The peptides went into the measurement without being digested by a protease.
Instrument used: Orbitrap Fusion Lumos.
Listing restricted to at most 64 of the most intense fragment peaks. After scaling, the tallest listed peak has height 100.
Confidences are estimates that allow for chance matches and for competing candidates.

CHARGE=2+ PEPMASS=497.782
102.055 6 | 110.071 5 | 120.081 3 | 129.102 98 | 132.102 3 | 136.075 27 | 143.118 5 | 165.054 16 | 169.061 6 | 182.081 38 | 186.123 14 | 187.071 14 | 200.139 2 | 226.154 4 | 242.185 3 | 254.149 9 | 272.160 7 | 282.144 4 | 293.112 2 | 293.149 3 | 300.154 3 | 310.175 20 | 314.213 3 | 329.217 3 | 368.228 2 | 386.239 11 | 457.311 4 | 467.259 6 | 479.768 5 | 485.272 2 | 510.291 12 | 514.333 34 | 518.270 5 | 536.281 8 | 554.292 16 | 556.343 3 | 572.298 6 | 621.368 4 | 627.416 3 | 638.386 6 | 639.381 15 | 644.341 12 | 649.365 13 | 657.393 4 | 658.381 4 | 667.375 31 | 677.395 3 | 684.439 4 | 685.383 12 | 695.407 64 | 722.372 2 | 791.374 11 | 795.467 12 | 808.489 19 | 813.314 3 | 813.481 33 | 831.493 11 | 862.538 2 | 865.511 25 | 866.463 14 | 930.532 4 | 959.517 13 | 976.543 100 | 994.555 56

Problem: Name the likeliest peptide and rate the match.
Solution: {"EGIGKSLKY": "high"}

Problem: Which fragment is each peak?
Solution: 182.081 -> y1+, 310.175 -> y2+, 510.291 -> y4+, 638.386 -> y5+, 695.407 -> y6+, 808.489 -> y7+, 865.511 -> y8+, 187.071 -> b2+, 300.154 -> b3+, 485.272 -> b5+, 572.298 -> b6+, 685.383 -> b7+, 813.481 -> b8+, 293.149 -> y2-NH3+, 677.395 -> y6-H2O+, 169.061 -> b2-H2O+, 282.144 -> b3-H2O+, 467.259 -> b5-H2O+, 554.292 -> b6-H2O+, 667.375 -> b7-H2O+, 795.467 -> b8-H2O+, 102.055 -> a1+, 272.160 -> a3+, 657.393 -> a7+, 994.555 -> p+, 186.123 -> int(GK), 242.185 -> int(LK), 329.217 -> int(KSL), 386.239 -> int(IGKS), 457.311 -> int(KSLK), 136.075 -> Y immonium